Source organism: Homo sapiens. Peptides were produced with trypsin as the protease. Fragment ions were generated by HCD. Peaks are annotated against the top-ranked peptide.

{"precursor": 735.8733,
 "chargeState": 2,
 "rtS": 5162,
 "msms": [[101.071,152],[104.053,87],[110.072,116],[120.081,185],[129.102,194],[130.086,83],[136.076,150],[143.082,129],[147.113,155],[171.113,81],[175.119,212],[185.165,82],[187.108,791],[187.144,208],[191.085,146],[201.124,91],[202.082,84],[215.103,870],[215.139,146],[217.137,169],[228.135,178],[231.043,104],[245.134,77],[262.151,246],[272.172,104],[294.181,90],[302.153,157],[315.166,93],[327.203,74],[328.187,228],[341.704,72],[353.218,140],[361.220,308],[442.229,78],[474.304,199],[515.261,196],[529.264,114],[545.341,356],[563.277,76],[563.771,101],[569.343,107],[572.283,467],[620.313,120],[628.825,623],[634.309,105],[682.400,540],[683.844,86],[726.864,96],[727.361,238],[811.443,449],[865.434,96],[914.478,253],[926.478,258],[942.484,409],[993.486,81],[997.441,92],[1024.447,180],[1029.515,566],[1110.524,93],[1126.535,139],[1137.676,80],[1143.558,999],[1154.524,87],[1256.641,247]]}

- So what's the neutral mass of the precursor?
  Take the m/z, subtract 1.00728, multiply what remains by 2, and you get 1469.732 Da.

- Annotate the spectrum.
  y1+: 175.119
y2+: 262.151
y3+: 361.220
y4+: 474.304
y5+: 545.341
y6+: 682.400
y6++: 341.704
y7+: 811.443
y8+: 942.484
y9+: 1029.515
y9++: 515.261
y10+: 1143.558
y10++: 572.283
y11+: 1256.641
y11++: 628.825
b2+: 215.103
b3+: 328.187
b4+: 442.229
b5+: 529.264
b9+: 997.441
b10+: 1110.524
y10-NH3+: 1126.535
y10-H2O++: 563.277
y10-NH3++: 563.771
y11-NH3++: 620.313
a2+: 187.108
precursor-H2O++: 726.864
precursor-NH3++: 727.361
int(NS): 202.082
int(IN): 228.135
int(INS): 315.166
int(VIN): 327.203
imm(M): 104.053
imm(H): 110.072

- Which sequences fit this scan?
  1) DVINSMEHAIVSR (confidence 99%)

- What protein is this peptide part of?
  Short-chain dehydrogenase/reductase family 9C member 7 (SDR9C7, Q8NEX9), residues 259 to 271.

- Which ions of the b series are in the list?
  b2, b3, b4, b5, b9 and b10.

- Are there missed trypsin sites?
  No site was missed.